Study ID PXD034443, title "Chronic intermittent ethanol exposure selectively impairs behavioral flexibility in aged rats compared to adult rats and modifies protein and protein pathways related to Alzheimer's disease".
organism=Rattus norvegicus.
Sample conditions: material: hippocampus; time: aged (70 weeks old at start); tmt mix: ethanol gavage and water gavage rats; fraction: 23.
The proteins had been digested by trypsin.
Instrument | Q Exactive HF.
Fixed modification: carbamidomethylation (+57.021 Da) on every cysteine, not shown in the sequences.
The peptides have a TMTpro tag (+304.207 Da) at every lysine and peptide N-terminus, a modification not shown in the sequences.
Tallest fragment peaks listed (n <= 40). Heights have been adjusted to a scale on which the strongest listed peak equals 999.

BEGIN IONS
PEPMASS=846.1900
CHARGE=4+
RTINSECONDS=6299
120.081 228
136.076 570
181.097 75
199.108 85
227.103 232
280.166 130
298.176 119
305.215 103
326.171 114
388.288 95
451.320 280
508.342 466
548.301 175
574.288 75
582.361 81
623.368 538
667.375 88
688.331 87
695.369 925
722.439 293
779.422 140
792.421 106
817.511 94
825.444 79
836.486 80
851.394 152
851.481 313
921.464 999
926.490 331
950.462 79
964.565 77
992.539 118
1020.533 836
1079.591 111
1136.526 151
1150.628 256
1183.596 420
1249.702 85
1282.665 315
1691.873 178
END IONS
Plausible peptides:
#1 DQFPEVYVPTVFENYVADIEVDGK (confidence 99%)
Formula: C144[13C]14H235N29[15N]4O48; Precursor mass error: -0.1 ppm; Share of listed intensity explained: 85%; Cleavages seen: 16 of 23; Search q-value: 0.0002; Residues the ladder does not order: D1-Q2, P9-Y15
Assigned peaks: 921.464 [b(5)] | 695.369 [b(3)] | 1020.533 [b(6)] | 136.076 [Y immonium] | 623.368 [y(3)] | 508.342 [y(2)] | 1183.596 [b(7)] | 1282.665 [b(8)] | 851.481 [y(5)] | 722.439 [y(4)] | 451.320 [y(1)] | 1150.628 [y(8)] | 227.103 [int(PE)] | 120.081 [F immonium] | 548.301 [b(2)] | 280.166 [int(VPT-H2O)] | 298.176 [int(VPT)] | 992.539 [a(6)] | 326.171 [int(PEV)] | 1079.591 [y(7)] | 792.421 [b(4)] | 305.215 [tag ion] | 667.375 [a(3)] | 688.331 [int(PTVFEN)] | 1249.702 [y(9)] | 199.108 [int(PT)] | 964.565 [y(6)] | 574.288 [int(PTVFE)] | 181.097 [int(PT-H2O)]